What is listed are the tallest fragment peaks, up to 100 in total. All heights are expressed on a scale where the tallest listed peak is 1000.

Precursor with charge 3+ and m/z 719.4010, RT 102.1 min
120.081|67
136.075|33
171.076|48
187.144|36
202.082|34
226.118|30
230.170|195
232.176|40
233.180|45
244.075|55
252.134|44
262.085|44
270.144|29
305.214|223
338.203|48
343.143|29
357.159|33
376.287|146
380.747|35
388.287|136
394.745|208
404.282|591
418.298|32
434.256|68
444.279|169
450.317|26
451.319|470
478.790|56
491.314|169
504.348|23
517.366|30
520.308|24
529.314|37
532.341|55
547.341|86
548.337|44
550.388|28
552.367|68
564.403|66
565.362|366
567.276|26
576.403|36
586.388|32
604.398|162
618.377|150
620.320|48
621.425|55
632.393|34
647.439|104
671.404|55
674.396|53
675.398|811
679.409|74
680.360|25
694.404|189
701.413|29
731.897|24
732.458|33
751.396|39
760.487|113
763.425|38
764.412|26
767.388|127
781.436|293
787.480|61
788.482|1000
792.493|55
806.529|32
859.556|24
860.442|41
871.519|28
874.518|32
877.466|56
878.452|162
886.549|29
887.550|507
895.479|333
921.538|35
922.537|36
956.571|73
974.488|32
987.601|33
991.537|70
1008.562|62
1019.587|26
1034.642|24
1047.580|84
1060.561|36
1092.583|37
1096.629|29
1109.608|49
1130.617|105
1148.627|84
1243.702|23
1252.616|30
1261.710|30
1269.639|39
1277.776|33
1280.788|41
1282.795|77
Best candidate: [TMTpro]-ELAGIVC[Carbamidomethyl]TLNSENK[TMTpro], probability 99%
Molecular formula: C80[13C]14H160N20[15N]4O30S
Monoisotopic mass: 2155.1804 Da
Explained intensity: 57%
Source protein: THUMP domain-containing protein 1 (THUMPD1, Q9NXG2)
Protein positions: 216-229
Species: Homo sapiens
Neutral mass: 2155.181 Da
Order not fixed by the main ion series: none
Ions assigned: {"b5": 788.482, "b4": 675.398, "b6": 887.550, "y1": 451.319, "y2": 565.362, "y5": 895.479, "y4": 781.436, "cleaved tag": 305.214, "y3": 694.404, "y5-NH3": 878.452, "b3": 618.377, "a5": 760.487, "b8-H2O": 1130.617, "b2": 547.341, "b7": 1047.580, "b8": 1148.627, "y6-NH3": 991.537, "b1": 434.256, "y6": 1008.562, "y5-H2O": 877.466, "internal C[Carbamidomethyl]T-H2O": 244.075, "y7": 1109.608, "y2-NH3": 548.337, "internal C[Carbamidomethyl]T": 262.085, "y8": 1269.639, "y4-H2O": 763.425, "y7-NH3": 1092.583, "internal NS": 202.082, "y8-NH3": 1252.616, "b9": 1261.710, "y4-NH3": 764.412, "a7": 1019.587, "a6": 859.556, "b9-H2O": 1243.702}

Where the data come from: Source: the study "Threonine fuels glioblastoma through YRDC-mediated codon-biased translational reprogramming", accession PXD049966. Organism(s): Homo sapiens. Cell pellets lysed in NP-40 buffer with protease and phosphatase inhibitors; 50 µg protein trypsin-digested, TMTpro labelled, fractionated, and analysed on an Orbitrap Fusion Lumos with MS2 acquisition. Conditions of this sample: strain: GSC456; material: glioblastoma stem cells; health: glioblastoma; fraction: 04. Protease for the digest: trypsin. Setup: Orbitrap Fusion Lumos, HCD.